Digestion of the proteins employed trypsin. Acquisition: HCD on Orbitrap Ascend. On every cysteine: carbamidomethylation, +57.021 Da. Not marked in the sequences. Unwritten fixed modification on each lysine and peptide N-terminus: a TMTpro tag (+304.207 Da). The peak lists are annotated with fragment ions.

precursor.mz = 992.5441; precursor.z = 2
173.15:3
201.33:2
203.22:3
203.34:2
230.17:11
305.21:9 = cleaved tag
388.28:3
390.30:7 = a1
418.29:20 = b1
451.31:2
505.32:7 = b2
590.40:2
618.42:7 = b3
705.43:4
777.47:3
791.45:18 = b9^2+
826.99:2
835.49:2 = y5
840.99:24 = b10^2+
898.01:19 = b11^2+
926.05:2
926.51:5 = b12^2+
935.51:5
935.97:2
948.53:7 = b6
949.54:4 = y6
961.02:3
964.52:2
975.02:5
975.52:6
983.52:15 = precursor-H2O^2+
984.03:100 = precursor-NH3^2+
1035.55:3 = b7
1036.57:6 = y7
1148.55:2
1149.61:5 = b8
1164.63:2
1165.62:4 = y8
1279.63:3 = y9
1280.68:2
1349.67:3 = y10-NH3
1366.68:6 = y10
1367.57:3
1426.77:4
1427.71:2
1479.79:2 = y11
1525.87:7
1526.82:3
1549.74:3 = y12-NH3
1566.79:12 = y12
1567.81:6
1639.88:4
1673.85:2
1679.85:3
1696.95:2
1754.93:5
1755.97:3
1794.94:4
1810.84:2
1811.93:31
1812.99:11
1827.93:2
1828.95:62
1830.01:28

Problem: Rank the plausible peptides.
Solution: ISLSNESNKVNGN
Est. probability: 0.99

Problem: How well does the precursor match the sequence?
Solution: Theoretical m/z 992.5514; mass error -7.3 ppm.